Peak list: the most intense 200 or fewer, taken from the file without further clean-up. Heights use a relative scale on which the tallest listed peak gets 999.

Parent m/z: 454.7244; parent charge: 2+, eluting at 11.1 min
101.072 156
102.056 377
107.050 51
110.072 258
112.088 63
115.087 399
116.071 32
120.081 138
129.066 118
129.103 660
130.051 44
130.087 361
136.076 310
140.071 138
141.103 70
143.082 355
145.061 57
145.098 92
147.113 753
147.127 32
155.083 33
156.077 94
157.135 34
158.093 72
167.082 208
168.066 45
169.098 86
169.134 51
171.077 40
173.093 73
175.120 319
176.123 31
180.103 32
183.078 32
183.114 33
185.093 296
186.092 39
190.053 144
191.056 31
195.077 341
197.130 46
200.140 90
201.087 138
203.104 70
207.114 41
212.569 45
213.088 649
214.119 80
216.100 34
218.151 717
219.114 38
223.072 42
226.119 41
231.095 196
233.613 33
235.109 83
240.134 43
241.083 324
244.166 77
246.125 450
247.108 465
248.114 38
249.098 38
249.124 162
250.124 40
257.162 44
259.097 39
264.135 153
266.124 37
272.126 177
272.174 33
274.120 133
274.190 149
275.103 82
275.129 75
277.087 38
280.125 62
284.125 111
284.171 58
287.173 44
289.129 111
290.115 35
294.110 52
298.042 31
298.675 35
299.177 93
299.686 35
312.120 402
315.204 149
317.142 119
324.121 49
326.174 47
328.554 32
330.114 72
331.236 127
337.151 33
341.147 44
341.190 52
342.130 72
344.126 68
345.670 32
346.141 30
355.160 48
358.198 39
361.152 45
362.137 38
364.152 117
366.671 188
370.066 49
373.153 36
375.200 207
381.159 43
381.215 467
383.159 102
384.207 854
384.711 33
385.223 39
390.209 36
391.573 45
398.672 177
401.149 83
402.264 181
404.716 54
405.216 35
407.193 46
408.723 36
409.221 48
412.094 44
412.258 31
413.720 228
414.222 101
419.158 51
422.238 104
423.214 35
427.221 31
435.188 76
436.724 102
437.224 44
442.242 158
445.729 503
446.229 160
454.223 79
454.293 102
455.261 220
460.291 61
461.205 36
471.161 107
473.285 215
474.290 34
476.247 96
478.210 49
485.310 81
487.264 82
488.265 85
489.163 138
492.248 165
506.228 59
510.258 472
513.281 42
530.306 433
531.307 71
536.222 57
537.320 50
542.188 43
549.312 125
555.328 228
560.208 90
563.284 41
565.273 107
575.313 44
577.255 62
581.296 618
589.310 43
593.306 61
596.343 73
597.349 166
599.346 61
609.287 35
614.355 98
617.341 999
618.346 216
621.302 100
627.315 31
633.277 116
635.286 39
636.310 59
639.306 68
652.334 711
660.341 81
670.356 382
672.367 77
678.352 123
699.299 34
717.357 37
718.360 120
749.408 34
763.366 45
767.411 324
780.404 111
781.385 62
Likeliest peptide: ETEM(ox)ALAK, confident, 99%
Calculated mass: 907.4321 Da
Precursor error: +2.4 ppm
Matched intensity: 18%
Backbone bonds with an ion: 6 of 7
Protein: Microtubule-associated protein 4 (MAP4, P27816)
Residues: 255-262
Observed mass: 907.434 Da
Fragment matches: y(1) 147.113, y(2) 218.151, y(1)-H2O 129.103, b(2)-H2O 213.088, a(1) 102.056, y(1)-NH3 130.087, b(2) 231.095, b(4)-H2O 489.163, y(3) 331.236, y(5) 549.312, y(6) 678.352, y(6)-CH4SO 614.355, b(5)-H2O 560.208, y(2)-H2O 200.140, y(5)-CH4SO 485.310, y(6)-H2O 660.341, b(3)-H2O 342.130, a(2) 203.104, y(7)²⁺ 390.209

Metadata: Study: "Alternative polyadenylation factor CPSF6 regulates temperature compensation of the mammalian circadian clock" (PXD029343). The analysed material came from Homo sapiens. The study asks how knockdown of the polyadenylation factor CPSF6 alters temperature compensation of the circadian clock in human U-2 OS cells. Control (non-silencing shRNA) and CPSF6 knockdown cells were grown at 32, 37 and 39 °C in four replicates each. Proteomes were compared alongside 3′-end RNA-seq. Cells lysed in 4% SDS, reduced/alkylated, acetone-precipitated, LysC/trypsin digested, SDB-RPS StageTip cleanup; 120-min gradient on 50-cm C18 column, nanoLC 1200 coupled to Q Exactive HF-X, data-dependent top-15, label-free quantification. Sample conditions: strain: U-2 OS; material: cells. Proteins were digested with trypsin. Acquired with HCD fragmentation.